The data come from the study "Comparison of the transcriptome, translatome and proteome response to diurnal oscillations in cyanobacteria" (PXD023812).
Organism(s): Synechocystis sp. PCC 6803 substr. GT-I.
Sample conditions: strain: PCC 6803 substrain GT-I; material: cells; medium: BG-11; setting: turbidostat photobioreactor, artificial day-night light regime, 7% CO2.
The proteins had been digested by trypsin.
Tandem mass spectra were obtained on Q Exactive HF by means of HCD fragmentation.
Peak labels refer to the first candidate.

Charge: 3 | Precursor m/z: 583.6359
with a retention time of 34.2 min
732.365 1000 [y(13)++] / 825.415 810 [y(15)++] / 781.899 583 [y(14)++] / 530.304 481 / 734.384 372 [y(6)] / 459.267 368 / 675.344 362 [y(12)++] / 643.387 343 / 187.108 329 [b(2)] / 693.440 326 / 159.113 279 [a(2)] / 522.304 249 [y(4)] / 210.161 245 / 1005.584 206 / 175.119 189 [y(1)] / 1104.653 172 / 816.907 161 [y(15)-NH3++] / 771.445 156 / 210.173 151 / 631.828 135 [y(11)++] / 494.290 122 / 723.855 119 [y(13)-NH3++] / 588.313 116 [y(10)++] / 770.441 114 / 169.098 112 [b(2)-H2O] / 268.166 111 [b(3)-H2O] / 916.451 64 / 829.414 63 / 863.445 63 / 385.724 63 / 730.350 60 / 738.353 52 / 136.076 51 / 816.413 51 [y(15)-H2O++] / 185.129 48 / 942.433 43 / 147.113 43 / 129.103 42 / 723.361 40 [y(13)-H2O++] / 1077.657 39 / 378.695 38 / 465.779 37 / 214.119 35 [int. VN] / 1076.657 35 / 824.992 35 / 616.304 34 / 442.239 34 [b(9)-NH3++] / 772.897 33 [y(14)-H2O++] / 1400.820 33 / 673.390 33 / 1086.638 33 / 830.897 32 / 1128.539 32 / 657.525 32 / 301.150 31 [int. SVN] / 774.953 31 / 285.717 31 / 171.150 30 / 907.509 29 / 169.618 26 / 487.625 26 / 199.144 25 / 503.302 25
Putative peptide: VSVNSSAVRDPDFISR
Estimated probability: 99%
Modifications: none; Elemental formula: C74H121N23O26; Precursor mass error: +0.3 ppm; Explained intensity: 57%; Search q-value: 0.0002; Protein match: Imidazole glycerol phosphate synthase subunit HisF (hisF, P74106); Location: 101-116; Taxon: Synechocystis sp.; Residues the ladder does not order: A7-D10, P11-D12, F13-S15